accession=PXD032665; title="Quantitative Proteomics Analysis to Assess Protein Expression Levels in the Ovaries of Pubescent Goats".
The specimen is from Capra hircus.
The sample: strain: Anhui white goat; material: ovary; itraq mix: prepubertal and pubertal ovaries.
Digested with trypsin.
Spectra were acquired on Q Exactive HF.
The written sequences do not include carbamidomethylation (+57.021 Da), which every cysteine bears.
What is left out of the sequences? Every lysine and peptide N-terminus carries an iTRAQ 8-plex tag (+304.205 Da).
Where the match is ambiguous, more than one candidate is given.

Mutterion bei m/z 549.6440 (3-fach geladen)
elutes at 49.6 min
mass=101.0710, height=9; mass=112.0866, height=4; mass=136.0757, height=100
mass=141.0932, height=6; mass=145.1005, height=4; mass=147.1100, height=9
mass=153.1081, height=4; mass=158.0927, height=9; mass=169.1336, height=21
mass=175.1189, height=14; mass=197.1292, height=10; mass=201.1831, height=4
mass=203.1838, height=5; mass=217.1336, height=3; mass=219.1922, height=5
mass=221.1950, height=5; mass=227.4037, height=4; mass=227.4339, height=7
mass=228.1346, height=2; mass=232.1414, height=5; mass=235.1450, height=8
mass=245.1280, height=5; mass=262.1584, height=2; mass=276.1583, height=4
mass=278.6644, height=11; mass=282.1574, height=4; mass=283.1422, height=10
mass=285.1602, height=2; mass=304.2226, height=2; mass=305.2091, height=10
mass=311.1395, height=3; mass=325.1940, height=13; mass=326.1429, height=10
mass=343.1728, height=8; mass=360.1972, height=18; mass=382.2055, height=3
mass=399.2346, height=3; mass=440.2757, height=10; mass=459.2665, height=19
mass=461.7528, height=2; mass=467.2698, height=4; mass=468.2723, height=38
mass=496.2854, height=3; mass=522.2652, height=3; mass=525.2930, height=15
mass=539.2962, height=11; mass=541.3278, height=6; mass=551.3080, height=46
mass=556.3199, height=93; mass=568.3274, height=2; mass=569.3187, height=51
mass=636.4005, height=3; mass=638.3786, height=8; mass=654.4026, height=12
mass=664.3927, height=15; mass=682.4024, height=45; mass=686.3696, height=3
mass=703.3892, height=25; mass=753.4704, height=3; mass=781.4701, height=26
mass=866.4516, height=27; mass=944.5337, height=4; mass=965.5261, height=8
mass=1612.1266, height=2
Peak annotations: y1 +R = 175.1189, y2 +G = 232.1414, y3 +Q = 360.1972, y4 +V = 459.2665, y5 +P = 556.3199, y5++ = 278.6644, y6 +F = 703.3892, y7 +Y = 866.4516, y8 +V = 965.5261, b1 +Y = 468.2723, b2 +T = 569.3187, b3 +I = 682.4024, b4 +V = 781.4701, b5 +Y = 944.5337, y1-NH3 = 158.0927, y3-NH3 = 343.1728, y5-NH3 = 539.2962, y6-NH3 = 686.3696, b2-H2O = 551.3080, b3-H2O = 664.3927, a1 = 440.2757, a2 = 541.3278, a3 = 654.4026, PV-CO internal = 169.1336, PV internal = 197.1292, FP-CO internal = 217.1336, VQ internal = 228.1346, FP internal = 245.1280, YF-CO internal = 283.1422, YF internal = 311.1395, PVQG internal = 382.2055, imm(Q) = 101.0710, imm(R-NH3) = 112.0866, imm(Y) = 136.0757
Match: YTIVYFPVQGR
ID confidence: 99%
Formula: C72[13C]7H119N18[15N]O19 | Mass error: -2.0 ppm | Bonds covered: 10 of 10 | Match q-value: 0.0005 | Neutral mass: 1645.910 Da | Cleavage: one end was not made by the enzyme | Order not fixed by the main ion series: none